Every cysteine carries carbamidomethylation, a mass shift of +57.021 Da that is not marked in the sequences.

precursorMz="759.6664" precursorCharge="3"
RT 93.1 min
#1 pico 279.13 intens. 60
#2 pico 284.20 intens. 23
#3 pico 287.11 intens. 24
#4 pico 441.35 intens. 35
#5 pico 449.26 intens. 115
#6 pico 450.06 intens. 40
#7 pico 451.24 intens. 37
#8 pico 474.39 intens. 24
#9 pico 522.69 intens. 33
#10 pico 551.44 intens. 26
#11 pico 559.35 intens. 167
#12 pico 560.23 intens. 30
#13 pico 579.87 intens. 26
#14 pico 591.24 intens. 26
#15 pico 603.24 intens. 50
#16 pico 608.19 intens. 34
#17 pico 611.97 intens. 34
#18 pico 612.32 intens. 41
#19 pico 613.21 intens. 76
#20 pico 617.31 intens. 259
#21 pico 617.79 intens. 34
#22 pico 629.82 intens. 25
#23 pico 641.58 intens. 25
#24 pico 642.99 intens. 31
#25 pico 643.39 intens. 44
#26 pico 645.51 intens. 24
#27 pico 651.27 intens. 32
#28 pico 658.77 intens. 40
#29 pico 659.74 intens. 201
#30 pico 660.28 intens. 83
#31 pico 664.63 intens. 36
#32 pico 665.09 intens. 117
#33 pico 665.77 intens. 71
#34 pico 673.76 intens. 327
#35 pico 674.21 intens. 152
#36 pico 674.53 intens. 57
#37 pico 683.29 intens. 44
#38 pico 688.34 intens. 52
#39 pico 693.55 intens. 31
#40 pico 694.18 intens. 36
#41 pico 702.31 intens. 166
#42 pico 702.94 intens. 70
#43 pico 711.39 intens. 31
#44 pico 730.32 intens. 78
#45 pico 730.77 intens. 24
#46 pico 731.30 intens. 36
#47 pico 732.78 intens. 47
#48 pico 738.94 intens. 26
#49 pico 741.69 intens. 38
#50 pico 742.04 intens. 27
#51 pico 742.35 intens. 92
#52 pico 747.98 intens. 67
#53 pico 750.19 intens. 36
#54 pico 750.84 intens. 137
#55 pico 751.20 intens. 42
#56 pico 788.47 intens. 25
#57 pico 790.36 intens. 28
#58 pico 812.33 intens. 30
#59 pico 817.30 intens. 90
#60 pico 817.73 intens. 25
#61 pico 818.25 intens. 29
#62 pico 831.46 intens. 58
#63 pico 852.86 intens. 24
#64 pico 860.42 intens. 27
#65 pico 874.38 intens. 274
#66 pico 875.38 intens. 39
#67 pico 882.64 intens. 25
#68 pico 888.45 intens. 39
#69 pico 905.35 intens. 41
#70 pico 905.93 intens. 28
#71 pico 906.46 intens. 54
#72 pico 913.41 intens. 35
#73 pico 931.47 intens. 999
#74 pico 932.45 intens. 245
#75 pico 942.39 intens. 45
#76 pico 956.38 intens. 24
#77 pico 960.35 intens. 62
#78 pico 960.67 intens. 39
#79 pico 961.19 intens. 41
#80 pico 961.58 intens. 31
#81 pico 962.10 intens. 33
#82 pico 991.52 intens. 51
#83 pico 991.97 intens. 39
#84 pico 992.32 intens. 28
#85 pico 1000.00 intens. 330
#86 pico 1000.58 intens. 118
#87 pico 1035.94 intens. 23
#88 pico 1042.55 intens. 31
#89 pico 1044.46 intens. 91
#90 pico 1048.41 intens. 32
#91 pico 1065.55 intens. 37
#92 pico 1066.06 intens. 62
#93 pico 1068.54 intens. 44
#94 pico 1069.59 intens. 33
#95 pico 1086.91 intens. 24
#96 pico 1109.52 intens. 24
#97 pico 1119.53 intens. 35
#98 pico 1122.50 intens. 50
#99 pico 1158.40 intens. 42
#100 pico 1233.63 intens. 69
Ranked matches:
1. M[+15.9949]MPDYHGLSANIGGSSSDFFK	likely, 70%
2. MM[+15.9949]PDYHGLSANIGGSSSDFFK	unlikely, 30%
Same sequence; the site is what is uncertain.
Protein match: Uncharacterized protein (AB1Y20_022952, A0AB34JFN5)
Protein positions: 546-566
Ions assigned for the leading candidate:
- 643.39: y5
- 730.32: y6
- 817.30: y7
- 874.38: y8
- 931.47: y9
- 1044.46: y10
- 658.77: y13^2
- 812.33: y16^2
- 1000.00: y19^2
- 279.13: b2
- 1048.41: b9
- 1119.53: b10
- 617.31: b11^2
- 673.76: b12^2
- 702.31: b13^2
- 913.41: y9-H2O
- 665.09: b12-H2O^2 or b12-NH3^2
- 875.38: y8+i
- 932.45: y9+i

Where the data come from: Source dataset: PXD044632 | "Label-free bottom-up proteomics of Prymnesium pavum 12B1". The sample material stems from Prymnesium parvum. Sample conditions: strain: 12B1; material: lyophilized cell pellet; extract: tryptic peptides (urea/SDS lysate). Proteolysis was carried out with trypsin. These are CID spectra acquired on Orbitrap Fusion. Low-resolution MS/MS; allow 0.5 m/z on fragment masses.